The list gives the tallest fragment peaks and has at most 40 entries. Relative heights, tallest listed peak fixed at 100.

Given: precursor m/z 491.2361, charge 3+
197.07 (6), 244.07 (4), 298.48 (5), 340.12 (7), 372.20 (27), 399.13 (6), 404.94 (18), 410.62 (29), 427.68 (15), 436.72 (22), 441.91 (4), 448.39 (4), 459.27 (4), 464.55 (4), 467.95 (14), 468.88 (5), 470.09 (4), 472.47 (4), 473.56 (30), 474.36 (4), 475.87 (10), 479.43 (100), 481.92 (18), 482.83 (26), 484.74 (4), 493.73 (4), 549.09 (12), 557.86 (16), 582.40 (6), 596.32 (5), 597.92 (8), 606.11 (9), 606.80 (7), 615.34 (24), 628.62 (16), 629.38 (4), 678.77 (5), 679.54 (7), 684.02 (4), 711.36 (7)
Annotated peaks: y4 = 459.27, y5 +H = 596.32, y7^2 +EF = 436.72, y8^2 +N = 493.73, y9^2 +Q = 557.86, y10^2 +D = 615.34, y10^3 = 410.62, y7-H2O^2 = 427.68, b3-H2O = 340.12, y6^2 or y9^3 = 372.20
Peptide call: ELDQNEFHNGIR, confident, 99%
Modifications: none
Formula: C62H94N20O22
Explained intensity: 30%
Cleavages seen: 6 of 11
Organism: Staphylococcus aureus
Residues whose order the peaks leave open: E1-L2, E6-F7, N9-R12

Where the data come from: The sample comes from Staphylococcus aureus subsp. aureus str. Newman. The sample: strain: Newman; material: cells; medium: chemically defined medium without methionine; treatment: methionine addition after methionine deprivation; dose: 10 mM methionine; time: 240 min after methionine addition; method: Orbitrap Elite, label-free. Protein digestion was performed with trypsin. Fragmentation was done with CID. MS2 resolution: low (0.5 m/z tolerance).